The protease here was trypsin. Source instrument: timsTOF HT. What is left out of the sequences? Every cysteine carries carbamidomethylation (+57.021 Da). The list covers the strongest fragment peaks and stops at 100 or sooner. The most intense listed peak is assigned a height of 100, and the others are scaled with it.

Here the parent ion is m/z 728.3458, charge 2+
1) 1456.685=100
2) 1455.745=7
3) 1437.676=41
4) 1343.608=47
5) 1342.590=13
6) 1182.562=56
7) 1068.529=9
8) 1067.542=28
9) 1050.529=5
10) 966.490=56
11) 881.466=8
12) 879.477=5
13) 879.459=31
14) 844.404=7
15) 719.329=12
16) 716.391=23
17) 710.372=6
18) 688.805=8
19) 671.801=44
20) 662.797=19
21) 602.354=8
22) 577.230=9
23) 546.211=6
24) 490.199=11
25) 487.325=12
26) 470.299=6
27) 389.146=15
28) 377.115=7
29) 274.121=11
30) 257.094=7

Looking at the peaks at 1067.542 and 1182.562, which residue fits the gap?
The residue mass of aspartate (D) is 115.027, which matches the gap of 115.020.

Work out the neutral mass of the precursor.
Evaluating 2 × (m/z − 1.00728) gives 1454.677 Da.

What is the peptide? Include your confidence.
ICDTSYNDQVLK (very strong, 99%)

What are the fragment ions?
274.121  b2
377.115  internal CDT
389.146  b3
470.299  y4-NH3
487.325  y4
490.199  b4
577.230  b5
602.354  y5
662.797  y11-H2O 2+
671.801  y11 2+
716.391  y6
719.329  precursor-H2O 2+
879.459  y7
966.490  y8
1050.529  y9-NH3
1067.542  y9
1182.562  y10
1342.590  y11

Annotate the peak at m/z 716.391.
m/z 716.391 is identified as y6, representing the last 6 residues (NDQVLK), charge 1+.

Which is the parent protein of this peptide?
Phage protein (A0A6M4B7D8, Pseudomonas phage), residues 156 to 167.